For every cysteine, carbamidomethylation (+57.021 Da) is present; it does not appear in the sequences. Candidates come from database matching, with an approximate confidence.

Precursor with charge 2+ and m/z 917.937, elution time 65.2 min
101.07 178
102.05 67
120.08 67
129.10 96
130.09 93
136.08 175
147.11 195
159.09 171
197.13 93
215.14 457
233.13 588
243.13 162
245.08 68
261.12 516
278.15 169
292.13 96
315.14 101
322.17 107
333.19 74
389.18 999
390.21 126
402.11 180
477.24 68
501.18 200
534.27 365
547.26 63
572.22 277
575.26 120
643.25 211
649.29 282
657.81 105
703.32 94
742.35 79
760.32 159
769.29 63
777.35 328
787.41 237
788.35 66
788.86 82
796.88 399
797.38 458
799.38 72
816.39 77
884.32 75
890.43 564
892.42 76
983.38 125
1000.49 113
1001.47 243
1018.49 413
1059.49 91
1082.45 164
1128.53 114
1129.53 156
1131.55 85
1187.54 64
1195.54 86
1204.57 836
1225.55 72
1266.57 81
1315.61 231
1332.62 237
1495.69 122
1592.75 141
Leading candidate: no peptide assigned

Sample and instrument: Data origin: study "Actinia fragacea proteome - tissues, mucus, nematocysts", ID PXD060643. Sampled organism(s): Actinia fragacea. Experimental condition: material: nematocysts; extract: SDT buffer protein extract, trypsin digest. The digest was prepared with trypsin. Acquired on Q Exactive HF.